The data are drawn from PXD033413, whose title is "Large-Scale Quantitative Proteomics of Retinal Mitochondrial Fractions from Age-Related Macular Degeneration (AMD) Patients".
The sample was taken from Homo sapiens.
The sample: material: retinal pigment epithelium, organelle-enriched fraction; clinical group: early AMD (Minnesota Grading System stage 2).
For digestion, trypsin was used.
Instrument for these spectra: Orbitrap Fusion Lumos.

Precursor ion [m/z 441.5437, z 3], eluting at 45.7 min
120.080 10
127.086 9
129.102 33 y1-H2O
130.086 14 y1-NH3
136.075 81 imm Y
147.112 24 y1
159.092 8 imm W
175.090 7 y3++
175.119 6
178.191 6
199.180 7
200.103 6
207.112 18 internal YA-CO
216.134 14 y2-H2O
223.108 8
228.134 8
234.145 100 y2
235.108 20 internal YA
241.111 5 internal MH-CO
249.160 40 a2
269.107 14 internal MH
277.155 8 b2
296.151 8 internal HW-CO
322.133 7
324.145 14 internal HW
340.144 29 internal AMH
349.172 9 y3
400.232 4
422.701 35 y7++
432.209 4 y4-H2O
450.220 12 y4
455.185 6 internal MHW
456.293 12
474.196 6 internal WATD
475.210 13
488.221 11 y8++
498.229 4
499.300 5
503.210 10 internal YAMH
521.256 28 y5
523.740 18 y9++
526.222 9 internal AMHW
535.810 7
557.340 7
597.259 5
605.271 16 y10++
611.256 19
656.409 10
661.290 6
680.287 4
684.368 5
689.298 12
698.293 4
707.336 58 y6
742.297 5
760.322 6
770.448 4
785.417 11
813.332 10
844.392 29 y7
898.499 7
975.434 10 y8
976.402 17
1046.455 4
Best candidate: IYAMHWATDSK 0.99
Modified residues: none; Elemental formula: C60H87N15O17S; Calculated monoisotopic mass: 1321.6125 Da; Precursor mass error: -2.4 ppm; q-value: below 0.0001; Source protein: Guanine nucleotide-binding protein G(I)/G(S)/G(T) subunit beta-3 (GNB3, P16520)
Looks chimeric with: LNVTPLAR, charge 2, m/z 442.27; its peaks: y1 (175.119) | b2 (228.134) | y4 (456.293) | y5 (557.340) | y6 (656.409) | y7 (770.448)